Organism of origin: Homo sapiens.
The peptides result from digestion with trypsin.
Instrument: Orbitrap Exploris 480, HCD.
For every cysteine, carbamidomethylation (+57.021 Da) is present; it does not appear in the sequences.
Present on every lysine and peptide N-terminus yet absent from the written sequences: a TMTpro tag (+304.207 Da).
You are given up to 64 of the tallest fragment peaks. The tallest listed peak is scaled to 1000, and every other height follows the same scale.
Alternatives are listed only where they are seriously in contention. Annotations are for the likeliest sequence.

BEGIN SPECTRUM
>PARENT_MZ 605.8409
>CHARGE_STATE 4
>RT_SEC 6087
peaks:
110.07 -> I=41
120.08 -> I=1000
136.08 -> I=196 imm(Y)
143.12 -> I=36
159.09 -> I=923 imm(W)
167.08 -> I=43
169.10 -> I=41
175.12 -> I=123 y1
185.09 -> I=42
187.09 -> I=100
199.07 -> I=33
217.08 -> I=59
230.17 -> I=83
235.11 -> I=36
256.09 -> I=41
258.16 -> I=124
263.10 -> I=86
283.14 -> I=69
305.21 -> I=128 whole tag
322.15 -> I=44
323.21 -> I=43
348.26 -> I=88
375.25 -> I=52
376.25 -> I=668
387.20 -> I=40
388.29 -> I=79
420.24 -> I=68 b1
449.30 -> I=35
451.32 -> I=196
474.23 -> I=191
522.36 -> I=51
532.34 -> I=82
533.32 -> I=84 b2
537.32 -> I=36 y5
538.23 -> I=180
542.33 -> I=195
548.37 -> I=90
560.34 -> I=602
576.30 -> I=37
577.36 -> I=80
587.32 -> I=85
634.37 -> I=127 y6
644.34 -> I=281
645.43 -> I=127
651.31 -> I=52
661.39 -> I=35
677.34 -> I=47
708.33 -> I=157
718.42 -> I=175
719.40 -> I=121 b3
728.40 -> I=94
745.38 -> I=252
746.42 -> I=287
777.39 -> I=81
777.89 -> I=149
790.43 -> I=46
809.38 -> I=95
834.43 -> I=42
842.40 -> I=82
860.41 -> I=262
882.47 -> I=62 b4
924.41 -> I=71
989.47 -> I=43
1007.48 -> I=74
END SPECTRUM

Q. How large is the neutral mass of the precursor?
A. Computed: 2419.334 Da. Method: (m/z − 1.00728) × 4.

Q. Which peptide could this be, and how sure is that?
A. DLWYLETEKPPPPAR
Certainty: 0.99
Also possible: none found
Likely interfering peptide: APSWFDTGLSEM(ox)R (3+), giving y2 322.15, y4 538.23, b3 560.34, y5 651.31, y6 708.33, b4 746.42, y7 809.38, y8 924.41